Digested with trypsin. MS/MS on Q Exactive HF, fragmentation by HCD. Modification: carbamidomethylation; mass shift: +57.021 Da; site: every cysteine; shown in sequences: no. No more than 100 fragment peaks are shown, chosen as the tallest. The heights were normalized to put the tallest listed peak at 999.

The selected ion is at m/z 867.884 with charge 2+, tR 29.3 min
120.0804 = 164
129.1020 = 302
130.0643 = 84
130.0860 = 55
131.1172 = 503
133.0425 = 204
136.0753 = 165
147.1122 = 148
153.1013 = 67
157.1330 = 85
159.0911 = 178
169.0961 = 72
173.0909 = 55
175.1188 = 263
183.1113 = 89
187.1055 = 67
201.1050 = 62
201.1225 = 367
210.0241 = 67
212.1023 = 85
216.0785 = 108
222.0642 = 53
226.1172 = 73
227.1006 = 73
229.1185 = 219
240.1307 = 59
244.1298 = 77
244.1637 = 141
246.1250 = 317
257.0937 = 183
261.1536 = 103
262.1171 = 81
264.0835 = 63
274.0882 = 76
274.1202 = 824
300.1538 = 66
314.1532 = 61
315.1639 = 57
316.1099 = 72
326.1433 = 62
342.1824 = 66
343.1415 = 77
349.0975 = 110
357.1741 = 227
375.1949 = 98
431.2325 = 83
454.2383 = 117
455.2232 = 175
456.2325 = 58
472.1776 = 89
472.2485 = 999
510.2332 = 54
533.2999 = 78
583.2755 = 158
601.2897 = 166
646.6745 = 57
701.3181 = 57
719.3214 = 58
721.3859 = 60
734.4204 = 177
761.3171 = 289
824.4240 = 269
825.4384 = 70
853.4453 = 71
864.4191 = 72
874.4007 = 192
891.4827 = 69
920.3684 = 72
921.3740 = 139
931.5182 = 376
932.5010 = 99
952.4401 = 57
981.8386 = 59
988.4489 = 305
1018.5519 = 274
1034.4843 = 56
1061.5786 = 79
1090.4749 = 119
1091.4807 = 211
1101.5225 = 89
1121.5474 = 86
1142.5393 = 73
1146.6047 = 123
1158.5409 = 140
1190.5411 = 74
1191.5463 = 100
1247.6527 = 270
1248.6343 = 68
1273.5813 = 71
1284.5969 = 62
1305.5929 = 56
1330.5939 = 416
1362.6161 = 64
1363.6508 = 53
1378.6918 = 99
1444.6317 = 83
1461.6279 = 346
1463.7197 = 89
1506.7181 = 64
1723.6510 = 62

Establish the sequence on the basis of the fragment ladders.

A neutral mass of 1733.753 Da follows from the precursor at m/z 867.884 with charge 2+.

In the y series, reading runs from the C-terminus and begins at water plus a proton (19.018):
y1 147.1122: +128.0944 = K
y2 261.1536: +114.0414 = N
y3 375.1949: +114.0413 = N
y4 472.2485: +97.0536 = P
y5 601.2897: +129.0412 = E
y6 761.3171: +160.0274 = C(+57.02)
y7 874.4007: +113.0836 = L/I
y8 988.4489: +114.0482 = N
y9 1101.5225: +113.0736 = L/I
y10 1158.5409: +57.0184 = G
y11 1273.5813: +115.0404 = a gap consistent with D
y12 1330.5939: +57.0126 = G
y13 1461.6279: +131.0340 = M
MH+ minus the last y ion: 273.13 = possibly C(+57.02) + L/I

These steps get as far as <273.13>MG<115.0404>GLNLCEPNNK, leaving the gaps open. Mass does not tell L from I, so L stands for either.

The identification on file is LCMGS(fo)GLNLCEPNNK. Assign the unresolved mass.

273.13: LC(cam), 273.115 by calculation
115.0404: S(fo), 115.027 by calculation
The peptide's calculated mass is 1733.754 Da.

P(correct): 90%
Peak labels: {"129.1020": "y1-H2O", "130.0860": "y1-NH3", "133.0425": "immonium C(cam)", "147.1122": "y1", "244.1298": "y2-NH3", "246.1250": "a2", "261.1536": "y2", "274.1202": "b2", "326.1433": "internal PNN", "349.0975": "internal CMG", "375.1949": "y3", "454.2383": "y4-H2O", "455.2232": "y4-NH3", "472.2485": "y4", "583.2755": "y5-H2O", "601.2897": "y5", "761.3171": "y6", "874.4007": "y7", "988.4489": "y8", "1101.5225": "y9", "1158.5409": "y10", "1273.5813": "y11", "1330.5939": "y12", "1461.6279": "y13"}